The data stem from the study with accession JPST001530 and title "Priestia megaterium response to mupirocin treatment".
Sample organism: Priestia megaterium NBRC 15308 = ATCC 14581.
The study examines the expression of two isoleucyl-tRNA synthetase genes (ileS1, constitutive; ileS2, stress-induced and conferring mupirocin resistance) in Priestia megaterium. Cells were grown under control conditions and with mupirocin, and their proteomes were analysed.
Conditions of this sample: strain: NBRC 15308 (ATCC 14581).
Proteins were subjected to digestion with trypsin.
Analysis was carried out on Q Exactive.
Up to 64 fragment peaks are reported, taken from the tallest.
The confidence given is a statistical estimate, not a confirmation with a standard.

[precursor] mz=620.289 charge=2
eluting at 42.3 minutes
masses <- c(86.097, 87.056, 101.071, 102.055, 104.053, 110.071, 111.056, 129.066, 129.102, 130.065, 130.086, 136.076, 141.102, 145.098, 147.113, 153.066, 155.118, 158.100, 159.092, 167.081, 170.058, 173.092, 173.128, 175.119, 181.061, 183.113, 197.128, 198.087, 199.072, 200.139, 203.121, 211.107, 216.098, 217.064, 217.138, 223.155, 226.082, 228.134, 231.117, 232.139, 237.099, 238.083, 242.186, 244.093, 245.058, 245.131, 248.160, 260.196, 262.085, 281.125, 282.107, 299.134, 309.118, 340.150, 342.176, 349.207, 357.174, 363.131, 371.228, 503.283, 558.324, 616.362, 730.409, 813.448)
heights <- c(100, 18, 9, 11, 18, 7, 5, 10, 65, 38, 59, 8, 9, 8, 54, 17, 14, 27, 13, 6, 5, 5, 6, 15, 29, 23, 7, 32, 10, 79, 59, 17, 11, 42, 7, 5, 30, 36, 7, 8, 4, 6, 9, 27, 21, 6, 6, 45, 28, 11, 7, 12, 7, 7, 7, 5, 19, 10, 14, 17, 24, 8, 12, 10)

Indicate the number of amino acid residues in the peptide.
Residues: 10.

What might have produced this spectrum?
  M[+15.9949]NTM[+15.9949]NINEIK, almost certain, 99%

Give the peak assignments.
[(86.097, "imm. L/I"), (87.056, "imm. N"), (102.055, "imm. E"), (104.053, "imm. M"), (129.102, "y1-H2O"), (130.086, "y1-NH3"), (147.113, "y1"), (198.087, "b2-CH4SO"), (242.186, "y2-H2O"), (245.058, "b2-NH3"), (260.196, "y2"), (262.085, "b2"), (299.134, "b3-CH4SO"), (342.176, "int NIN"), (357.174, "int INE"), (363.131, "b3"), (371.228, "y3-H2O"), (503.283, "y4"), (616.362, "y5"), (730.409, "y6"), (813.448, "y7-CH4SO")]

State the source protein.
1-pyrroline-5-carboxylate dehydrogenase (pruA_2, A0AAX6BNM6), residues 1 to 10; the same sequence is also encoded elsewhere (other genes: 1).

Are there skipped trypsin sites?
Zero missed sites.

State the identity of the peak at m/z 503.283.
m/z 503.283 corresponds to y4, i.e. the last 4 residues (NEIK), charge 1+.

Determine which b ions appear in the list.
b2 and b3.